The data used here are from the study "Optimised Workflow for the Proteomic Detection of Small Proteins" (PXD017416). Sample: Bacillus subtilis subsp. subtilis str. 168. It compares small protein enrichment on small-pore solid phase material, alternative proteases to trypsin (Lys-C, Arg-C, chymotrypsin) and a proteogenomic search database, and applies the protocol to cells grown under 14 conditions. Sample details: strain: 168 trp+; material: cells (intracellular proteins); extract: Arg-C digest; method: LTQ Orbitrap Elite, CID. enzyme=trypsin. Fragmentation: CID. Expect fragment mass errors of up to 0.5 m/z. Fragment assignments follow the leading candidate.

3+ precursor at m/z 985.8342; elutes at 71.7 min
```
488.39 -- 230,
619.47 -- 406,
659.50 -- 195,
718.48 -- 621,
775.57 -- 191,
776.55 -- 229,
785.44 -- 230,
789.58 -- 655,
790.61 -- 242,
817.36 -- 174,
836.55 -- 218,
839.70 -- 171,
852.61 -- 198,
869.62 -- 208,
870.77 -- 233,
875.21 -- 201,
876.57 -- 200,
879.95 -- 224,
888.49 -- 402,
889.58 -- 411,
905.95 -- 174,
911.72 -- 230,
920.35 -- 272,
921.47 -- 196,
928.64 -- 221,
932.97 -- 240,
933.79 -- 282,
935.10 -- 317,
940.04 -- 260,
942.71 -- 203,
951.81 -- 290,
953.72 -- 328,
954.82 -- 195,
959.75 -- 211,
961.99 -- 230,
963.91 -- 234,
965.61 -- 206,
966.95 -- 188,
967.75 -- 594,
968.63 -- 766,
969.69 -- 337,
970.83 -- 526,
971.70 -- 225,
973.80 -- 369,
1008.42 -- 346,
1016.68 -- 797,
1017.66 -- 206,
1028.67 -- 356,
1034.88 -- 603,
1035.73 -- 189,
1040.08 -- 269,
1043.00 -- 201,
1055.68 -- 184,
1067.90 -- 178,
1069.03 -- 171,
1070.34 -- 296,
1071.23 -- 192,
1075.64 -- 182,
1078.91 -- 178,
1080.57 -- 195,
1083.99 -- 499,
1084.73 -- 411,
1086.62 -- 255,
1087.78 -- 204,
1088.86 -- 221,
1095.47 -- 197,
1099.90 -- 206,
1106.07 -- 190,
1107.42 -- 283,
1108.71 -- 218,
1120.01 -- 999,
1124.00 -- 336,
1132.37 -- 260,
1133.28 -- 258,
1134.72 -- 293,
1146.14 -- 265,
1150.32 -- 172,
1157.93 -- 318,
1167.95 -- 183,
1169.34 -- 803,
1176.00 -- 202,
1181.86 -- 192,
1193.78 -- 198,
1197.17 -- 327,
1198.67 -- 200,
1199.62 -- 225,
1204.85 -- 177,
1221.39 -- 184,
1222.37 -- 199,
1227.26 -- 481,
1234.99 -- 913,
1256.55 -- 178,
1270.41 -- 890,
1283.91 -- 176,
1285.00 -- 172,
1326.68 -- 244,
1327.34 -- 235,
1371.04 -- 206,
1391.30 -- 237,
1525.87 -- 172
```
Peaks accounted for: 1120.01 (b23++), 1234.99 (b25++), 1270.41 (b26++), 1169.34 (b24++), 1016.68 (y10), 789.58 (y7), 718.48 (y6), 1034.88 (b21++), 970.83 (b19++), 1083.99 (b22++), 619.47 (y5), 888.49 (y8), 935.10 (b18++), 790.61 (y7 13C), 1391.30 (b28++), 870.77 (b17++), 488.39 (y4), 785.44 (b8), 959.75 (y9), 1017.66 (y10 13C)
Likeliest peptide: GGVIMDVINAEQAKIAEEAGAVAVMALER
How sure: 0.99
Could also be: none
Modifications: none
Precursor error: -13.4 ppm
Explained intensity: 34%
Bonds covered: 12 of 28
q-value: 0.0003
Protein match: Pyridoxal 5'-phosphate synthase subunit PdxS (pdxS, P37527)
Organism: Bacillus subtilis
Measured neutral mass: 2954.481 Da